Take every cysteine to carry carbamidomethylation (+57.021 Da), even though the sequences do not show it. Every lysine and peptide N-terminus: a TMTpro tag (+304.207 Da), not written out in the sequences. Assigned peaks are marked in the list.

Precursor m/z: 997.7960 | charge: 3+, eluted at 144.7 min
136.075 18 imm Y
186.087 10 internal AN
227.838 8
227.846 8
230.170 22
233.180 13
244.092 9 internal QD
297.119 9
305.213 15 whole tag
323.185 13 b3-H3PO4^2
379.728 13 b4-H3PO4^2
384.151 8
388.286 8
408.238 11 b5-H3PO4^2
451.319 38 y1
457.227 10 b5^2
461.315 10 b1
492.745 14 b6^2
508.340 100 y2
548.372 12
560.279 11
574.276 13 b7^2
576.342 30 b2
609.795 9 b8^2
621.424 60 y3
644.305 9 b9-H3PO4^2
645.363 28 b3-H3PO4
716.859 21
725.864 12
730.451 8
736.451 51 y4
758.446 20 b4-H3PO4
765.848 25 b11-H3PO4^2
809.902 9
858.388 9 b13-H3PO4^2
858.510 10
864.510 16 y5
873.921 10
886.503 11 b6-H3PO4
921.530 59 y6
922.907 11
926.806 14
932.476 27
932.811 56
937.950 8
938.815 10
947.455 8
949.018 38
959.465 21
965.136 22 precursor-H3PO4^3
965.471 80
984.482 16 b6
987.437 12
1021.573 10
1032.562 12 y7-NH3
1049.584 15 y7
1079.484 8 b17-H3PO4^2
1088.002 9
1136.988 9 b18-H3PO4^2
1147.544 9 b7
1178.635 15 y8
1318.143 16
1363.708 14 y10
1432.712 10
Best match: RDS(+79.97)LGAYAS(+79.97)QDANEQGQDLGK 99%
Theoretical neutral mass: 2990.3669 Da
Precursor mass error: -0.3 ppm
Intensity explained: 59%
Cleavages seen: 15 of 20
Organism: Homo sapiens
Residues the ladder does not order: S3-G5, S9-D11, A12-N13

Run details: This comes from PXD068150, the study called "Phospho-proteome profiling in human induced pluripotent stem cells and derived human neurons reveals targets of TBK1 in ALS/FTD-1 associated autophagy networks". The sample derives from Homo sapiens. Peptides were generated by digestion with trypsin. Tandem mass spectra were obtained by HCD.